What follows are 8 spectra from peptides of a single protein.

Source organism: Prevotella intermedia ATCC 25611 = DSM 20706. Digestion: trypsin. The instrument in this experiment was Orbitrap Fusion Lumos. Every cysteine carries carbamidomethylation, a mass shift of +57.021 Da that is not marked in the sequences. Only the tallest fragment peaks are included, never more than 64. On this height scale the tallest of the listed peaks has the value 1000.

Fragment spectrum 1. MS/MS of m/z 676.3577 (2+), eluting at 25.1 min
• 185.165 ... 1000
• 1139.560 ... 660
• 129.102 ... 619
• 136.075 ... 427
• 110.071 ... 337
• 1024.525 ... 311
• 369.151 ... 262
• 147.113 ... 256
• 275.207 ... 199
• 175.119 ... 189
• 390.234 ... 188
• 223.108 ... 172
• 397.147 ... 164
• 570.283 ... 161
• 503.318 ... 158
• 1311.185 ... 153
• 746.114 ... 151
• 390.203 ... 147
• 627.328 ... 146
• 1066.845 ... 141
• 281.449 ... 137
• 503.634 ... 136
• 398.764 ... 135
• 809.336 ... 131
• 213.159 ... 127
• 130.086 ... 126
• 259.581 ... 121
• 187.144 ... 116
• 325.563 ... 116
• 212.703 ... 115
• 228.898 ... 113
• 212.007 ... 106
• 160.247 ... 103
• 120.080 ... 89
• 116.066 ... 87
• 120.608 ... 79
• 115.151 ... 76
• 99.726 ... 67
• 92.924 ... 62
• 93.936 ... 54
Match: VIDEQTYIDKK
Estimated probability: 0.99
What each peak is: 185.165 [a2], 1139.560 [y9], 129.102 [y1-18], 136.075 [immonium Y], 1024.525 [y8], 147.113 [y1], 275.207 [y2], 390.234 [y3], 570.283 [y9^2+], 503.318 [y4], 213.159 [b2], 130.086 [y1-17]

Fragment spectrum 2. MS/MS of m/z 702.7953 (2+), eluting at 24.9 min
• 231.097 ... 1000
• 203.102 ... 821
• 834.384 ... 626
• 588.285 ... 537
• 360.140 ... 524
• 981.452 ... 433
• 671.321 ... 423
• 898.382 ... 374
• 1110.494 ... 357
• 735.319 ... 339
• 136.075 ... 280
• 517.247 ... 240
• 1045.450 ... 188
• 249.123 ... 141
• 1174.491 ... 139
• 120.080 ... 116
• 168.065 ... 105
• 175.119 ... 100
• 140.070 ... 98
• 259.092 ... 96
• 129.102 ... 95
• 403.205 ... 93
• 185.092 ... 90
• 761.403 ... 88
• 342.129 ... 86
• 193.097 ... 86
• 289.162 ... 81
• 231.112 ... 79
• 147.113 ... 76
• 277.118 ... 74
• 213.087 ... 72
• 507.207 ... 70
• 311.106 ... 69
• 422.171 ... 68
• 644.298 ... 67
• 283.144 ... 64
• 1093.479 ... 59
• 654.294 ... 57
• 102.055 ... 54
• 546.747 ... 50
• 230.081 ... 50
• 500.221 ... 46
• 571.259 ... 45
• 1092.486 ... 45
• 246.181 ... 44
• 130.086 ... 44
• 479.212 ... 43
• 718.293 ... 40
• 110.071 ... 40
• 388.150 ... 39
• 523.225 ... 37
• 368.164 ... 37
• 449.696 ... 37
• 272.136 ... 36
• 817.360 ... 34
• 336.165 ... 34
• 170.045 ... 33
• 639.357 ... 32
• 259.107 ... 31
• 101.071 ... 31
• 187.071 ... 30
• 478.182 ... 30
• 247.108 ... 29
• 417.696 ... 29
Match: TEEFYM(ox)ANNNR
Estimated probability: 0.99
What each peak is: 231.097 [b2], 203.102 [a2], 834.384 [y7-64], 588.285 [y5], 360.140 [b3], 981.452 [y8-64], 671.321 [y6-64], 898.382 [y7], 1110.494 [y9-64], 735.319 [y6], 136.075 [immonium Y], 517.247 [y4], 1045.450 [y8], 249.123 [internal-EF-28], 1174.491 [y9], 120.080 [immonium F], 175.119 [y1], 259.092 [internal-EE], 403.205 [y3], 342.129 [b3-18], 289.162 [y2], 277.118 [internal-EF], 213.087 [b2-18], 507.207 [b4], 311.106 [internal-YM(ox)], 102.055 [immonium E], 500.221 [y4-17], 571.259 [y5-17], 479.212 [a4], 718.293 [y6-17], 523.225 [y8^2+], 368.164 [y6^2+], 449.696 [y7^2+], 272.136 [y2-17], 336.165 [y6-64^2+], 259.107 [internal-EF-18], 417.696 [y7-64^2+]

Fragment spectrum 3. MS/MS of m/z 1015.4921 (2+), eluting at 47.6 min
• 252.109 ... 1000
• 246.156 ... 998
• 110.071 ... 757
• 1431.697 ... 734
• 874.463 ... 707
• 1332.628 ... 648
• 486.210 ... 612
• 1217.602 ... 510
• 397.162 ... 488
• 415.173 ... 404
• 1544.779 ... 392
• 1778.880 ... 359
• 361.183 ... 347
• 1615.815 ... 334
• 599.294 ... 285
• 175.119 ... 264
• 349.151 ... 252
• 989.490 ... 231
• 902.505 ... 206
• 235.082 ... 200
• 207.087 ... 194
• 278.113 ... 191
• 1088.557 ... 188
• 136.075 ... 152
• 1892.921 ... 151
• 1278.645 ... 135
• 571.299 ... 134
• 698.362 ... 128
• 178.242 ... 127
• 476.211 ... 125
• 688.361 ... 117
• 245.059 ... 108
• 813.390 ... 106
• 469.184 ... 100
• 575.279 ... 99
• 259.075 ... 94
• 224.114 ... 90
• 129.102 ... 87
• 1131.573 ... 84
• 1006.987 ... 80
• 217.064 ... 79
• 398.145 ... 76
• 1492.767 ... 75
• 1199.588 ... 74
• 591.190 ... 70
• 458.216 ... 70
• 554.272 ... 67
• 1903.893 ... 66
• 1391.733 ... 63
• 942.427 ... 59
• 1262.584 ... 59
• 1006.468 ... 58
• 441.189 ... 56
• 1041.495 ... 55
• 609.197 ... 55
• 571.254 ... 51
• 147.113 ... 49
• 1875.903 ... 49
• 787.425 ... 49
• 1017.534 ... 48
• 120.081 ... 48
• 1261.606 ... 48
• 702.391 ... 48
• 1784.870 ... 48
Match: HNYAIVDEVDSVLVDDAR
Estimated probability: 0.99
What each peak is: 252.109 [b2], 246.156 [y2], 110.071 [immonium H], 1431.697 [y13], 874.463 [y8], 1332.628 [y12], 486.210 [b4], 1217.602 [y11], 397.162 [b3-18], 415.173 [b3], 1544.779 [y14], 1778.880 [y16], 361.183 [y3], 1615.815 [y15], 599.294 [b5], 175.119 [y1], 349.151 [internal-NYA], 989.490 [y9], 235.082 [b2-17], 278.113 [internal-NY], 1088.557 [y10], 136.075 [immonium Y], 1892.921 [y17], 571.299 [a5], 698.362 [b6], 476.211 [y4], 688.361 [y6], 813.390 [b7], 469.184 [b4-17], 575.279 [y5], 224.114 [a2], 1006.987 [p-17^2+], 398.145 [b3-17], 1199.588 [y11-18], 458.216 [a4], 942.427 [b8], 1041.495 [b9], 1875.903 [y17-17], 787.425 [y7]

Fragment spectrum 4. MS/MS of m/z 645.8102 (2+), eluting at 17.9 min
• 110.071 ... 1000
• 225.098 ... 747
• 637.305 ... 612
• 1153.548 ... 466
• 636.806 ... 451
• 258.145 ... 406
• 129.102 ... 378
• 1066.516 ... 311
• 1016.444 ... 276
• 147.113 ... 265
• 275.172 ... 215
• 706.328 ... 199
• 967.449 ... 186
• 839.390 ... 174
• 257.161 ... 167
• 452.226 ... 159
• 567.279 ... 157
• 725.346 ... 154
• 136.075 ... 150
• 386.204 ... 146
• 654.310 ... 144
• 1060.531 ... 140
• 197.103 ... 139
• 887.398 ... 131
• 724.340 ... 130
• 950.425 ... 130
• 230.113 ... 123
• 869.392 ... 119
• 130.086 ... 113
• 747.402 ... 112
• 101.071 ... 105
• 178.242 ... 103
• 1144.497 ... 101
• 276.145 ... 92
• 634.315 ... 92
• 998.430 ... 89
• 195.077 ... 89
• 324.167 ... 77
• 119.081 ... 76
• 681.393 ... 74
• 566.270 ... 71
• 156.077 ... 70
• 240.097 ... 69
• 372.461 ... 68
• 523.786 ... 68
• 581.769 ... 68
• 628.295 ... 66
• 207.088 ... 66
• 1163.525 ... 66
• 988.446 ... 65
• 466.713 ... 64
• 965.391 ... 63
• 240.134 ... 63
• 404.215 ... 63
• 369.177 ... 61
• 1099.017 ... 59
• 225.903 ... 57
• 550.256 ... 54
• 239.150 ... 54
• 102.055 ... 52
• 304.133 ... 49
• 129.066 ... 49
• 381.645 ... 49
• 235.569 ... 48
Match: HSVQNASYEQK
Estimated probability: 0.99
What each peak is: 110.071 [immonium H], 225.098 [b2], 637.305 [b6], 1153.548 [y10], 636.806 [p-18^2+], 258.145 [y2-17], 129.102 [y1-18], 1066.516 [y9], 1016.444 [b9], 147.113 [y1], 275.172 [y2], 706.328 [b7-18], 967.449 [y8], 839.390 [y7], 257.161 [y2-18], 452.226 [b4], 567.279 [y4], 725.346 [y6], 136.075 [immonium Y], 386.204 [y3-18], 654.310 [y5], 197.103 [a2], 887.398 [b8], 724.340 [b7], 950.425 [y8-17], 869.392 [b8-18], 130.086 [y1-17], 101.071 [immonium Q], 1144.497 [b10], 998.430 [b9-18], 324.167 [b3], 566.270 [b5], 207.088 [b2-18], 988.446 [a9], 404.215 [y3], 550.256 [y4-17], 102.055 [immonium E]

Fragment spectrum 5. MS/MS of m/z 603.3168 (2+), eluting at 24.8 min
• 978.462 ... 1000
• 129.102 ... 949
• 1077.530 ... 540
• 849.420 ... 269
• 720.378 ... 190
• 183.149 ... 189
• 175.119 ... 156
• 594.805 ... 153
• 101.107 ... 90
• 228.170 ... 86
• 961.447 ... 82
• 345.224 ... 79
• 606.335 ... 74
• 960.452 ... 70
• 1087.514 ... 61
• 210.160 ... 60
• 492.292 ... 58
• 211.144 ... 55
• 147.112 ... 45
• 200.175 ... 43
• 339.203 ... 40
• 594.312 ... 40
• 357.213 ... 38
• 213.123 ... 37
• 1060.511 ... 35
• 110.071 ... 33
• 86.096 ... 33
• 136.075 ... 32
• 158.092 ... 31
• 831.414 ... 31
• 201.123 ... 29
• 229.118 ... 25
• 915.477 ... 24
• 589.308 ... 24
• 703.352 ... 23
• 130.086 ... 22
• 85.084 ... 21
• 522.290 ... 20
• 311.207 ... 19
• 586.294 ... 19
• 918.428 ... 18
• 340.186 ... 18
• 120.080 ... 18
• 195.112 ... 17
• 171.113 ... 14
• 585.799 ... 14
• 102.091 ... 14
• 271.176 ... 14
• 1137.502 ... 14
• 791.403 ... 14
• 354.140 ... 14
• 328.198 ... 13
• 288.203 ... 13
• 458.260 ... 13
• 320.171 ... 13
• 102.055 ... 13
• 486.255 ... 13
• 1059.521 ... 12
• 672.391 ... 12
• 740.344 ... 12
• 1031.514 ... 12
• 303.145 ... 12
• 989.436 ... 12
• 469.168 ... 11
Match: KVEENNFGIR
Estimated probability: 0.99
What each peak is: 978.462 [y8], 1077.530 [y9], 849.420 [y7], 720.378 [y6], 175.119 [y1], 594.805 [p-17^2+], 101.107 [a1], 228.170 [b2], 961.447 [y8-18 isotope], 345.224 [y3], 606.335 [y5], 960.452 [y8-18], 210.160 [b2-18], 492.292 [y4], 211.144 [b2-17], 200.175 [a2], 339.203 [b3-18], 594.312 [p-18^2+], 357.213 [b3], 1060.511 [y9-17], 86.096 [immonium L/I], 158.092 [y1-17], 831.414 [y7-18], 201.123 [internal-VE-28], 229.118 [internal-VE], 589.308 [y5-17], 703.352 [y6-17], 918.428 [b8], 340.186 [b3-17], 120.080 [immonium F], 171.113 [internal-GI], 271.176 [y2-17], 328.198 [y3-17], 288.203 [y2], 458.260 [a4], 102.055 [immonium E], 486.255 [b4], 1059.521 [y9-18], 1031.514 [b9]

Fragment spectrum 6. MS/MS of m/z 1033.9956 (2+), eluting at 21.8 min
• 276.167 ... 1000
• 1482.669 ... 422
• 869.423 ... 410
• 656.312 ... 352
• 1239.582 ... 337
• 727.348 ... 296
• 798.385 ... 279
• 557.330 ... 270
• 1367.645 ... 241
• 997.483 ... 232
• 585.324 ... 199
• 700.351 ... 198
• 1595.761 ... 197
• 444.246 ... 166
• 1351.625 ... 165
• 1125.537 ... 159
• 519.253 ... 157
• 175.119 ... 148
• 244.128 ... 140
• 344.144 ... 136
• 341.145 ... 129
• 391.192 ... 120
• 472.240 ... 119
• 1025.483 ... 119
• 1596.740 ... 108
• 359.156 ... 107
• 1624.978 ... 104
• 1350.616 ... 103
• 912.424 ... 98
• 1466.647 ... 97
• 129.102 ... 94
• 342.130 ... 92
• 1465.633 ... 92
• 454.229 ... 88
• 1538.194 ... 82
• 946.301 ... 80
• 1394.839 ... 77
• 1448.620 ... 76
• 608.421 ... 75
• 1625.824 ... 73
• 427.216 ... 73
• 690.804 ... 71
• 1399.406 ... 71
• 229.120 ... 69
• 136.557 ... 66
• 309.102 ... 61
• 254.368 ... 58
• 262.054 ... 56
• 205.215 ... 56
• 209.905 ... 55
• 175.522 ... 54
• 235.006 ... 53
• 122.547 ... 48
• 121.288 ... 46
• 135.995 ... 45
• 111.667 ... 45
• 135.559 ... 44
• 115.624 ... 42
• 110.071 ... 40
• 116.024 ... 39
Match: KDDLIDQNQQAAAHQDTR
Estimated probability: 0.99
What each peak is: 276.167 [y2], 1482.669 [y13], 869.423 [y8], 656.312 [y5], 1239.582 [y11], 727.348 [y6], 798.385 [y7], 557.330 [a5], 1367.645 [y12], 997.483 [y9], 585.324 [b5], 700.351 [b6], 1595.761 [y14], 444.246 [a4], 1351.625 [y12-17 isotope], 1125.537 [y10], 519.253 [y4], 175.119 [y1], 244.128 [b2], 344.144 [internal-DDL], 341.145 [b3-18], 391.192 [y3], 472.240 [b4], 1025.483 [p-17^2+], 359.156 [b3], 1350.616 [y12-17], 1466.647 [y13-17 isotope], 342.130 [b3-17], 1465.633 [y13-17], 454.229 [b4-18], 229.120 [internal-DL], 110.071 [immonium H]

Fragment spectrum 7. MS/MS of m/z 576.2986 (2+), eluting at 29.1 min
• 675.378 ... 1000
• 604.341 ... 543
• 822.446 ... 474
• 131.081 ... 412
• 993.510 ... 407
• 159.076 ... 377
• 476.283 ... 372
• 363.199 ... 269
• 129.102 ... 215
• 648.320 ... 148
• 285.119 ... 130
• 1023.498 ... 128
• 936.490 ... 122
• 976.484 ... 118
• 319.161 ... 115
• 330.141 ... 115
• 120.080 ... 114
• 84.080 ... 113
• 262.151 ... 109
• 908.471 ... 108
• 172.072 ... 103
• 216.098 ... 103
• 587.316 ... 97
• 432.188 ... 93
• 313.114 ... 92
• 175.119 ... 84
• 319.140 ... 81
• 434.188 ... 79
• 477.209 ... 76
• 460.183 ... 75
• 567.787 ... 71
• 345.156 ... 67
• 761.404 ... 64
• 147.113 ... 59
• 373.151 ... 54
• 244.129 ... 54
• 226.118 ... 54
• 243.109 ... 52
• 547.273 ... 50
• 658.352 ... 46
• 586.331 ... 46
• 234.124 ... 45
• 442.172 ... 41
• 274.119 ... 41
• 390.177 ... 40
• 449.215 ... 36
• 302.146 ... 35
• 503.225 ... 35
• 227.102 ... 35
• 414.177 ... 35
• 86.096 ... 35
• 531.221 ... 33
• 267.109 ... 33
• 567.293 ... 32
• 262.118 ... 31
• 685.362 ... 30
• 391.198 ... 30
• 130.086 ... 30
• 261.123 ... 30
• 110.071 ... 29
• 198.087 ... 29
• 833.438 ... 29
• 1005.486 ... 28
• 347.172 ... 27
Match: KDFITIDGDK
Estimated probability: 0.99
What each peak is: 363.199 [a3], 129.102 [y1-18], 648.320 [y6], 1023.498 [y9], 319.161 [y3], 120.080 [immonium F], 84.080 [immonium K-17], 908.471 [y8], 587.316 [b5-18], 434.188 [y4], 567.787 [p-17^2+], 761.404 [y7], 147.113 [y1], 244.129 [b2], 226.118 [b2-18], 547.273 [y5], 227.102 [b2-17], 86.096 [immonium L/I], 567.293 [p-18^2+], 391.198 [b3], 130.086 [y1-17], 833.438 [b7], 1005.486 [b9]
Likely co-fragmented peptide: SAGNFAQLTSR (2+, m/z 576.29): 159.076 [b2], 175.119 [y1], 216.098 [b3], 262.151 [y2], 330.141 [b4], 476.283 [y4], 477.209 [b5], 604.341 [y5], 675.378 [y6], 822.446 [y7], 936.490 [y8], 993.510 [y9]

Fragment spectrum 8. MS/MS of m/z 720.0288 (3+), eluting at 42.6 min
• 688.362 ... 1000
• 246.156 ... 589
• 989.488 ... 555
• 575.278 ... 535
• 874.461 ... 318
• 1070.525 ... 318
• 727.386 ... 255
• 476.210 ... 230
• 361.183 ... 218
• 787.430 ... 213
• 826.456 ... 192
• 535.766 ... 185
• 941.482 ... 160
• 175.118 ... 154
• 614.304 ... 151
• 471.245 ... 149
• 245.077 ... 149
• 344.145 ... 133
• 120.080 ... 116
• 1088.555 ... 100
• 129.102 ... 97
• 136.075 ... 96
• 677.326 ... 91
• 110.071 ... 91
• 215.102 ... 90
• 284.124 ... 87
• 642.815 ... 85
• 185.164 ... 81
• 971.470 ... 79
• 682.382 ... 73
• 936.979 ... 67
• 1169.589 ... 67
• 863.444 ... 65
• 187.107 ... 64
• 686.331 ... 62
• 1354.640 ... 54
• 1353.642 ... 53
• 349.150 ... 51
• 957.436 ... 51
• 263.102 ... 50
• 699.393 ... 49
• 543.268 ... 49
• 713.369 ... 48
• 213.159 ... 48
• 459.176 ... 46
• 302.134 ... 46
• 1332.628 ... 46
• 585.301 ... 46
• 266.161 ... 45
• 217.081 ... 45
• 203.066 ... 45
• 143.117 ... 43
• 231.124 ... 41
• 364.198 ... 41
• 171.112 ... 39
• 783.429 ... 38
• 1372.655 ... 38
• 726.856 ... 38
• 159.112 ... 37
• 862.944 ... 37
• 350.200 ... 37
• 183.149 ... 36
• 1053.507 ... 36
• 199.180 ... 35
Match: KHNYAIVDEVDSVLVDDAR
Estimated probability: 0.99
What each peak is: 688.362 [y6], 246.156 [y2], 989.488 [y9], 575.278 [y5], 874.461 [y8], 1070.525 [b9], 727.386 [b6], 476.210 [y4], 361.183 [y3], 787.430 [y7], 826.456 [b7], 535.766 [b9^2+], 941.482 [b8], 175.118 [y1], 614.304 [b5], 471.245 [b8^2+], 245.077 [internal-DE], 344.145 [internal-VDE], 1088.555 [y10], 136.075 [immonium Y], 677.326 [b12-18^2+], 110.071 [immonium H], 215.102 [internal-VD], 284.124 [internal-VDS-18], 642.815 [b11^2+], 185.164 [internal-IV-28], 971.470 [y9-18], 1169.589 [b10], 187.107 [internal-SV], 686.331 [b12^2+], 1354.640 [b12-18 isotope], 1353.642 [b12-18], 349.150 [internal-NYA], 699.393 [a6], 543.268 [b4], 213.159 [internal-IV], 302.134 [internal-VDS], 1332.628 [y12], 585.301 [b10^2+], 266.161 [b2], 217.081 [internal-DE-28], 203.066 [internal-DS], 364.198 [b6^2+], 726.856 [b13-18^2+], 159.112 [internal-SV-28], 1053.507 [b9-17]

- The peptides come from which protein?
  Protein translocase subunit SecA (secA, A0A0T7APW0).

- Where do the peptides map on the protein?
  KDFITIDGDK (144-153), KHNYAIVDEVDSVLVDDAR (293-311), HNYAIVDEVDSVLVDDAR (294-311), TEEFYMANNNR (409-419), VIDEQTYIDKK (479-489), KVEENNFGIR (804-813), HSVQNASYEQK (992-1002), KDDLIDQNQQAAAHQDTR (1061-1078).

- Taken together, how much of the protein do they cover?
  Coverage = 90/1118 residues = 8%.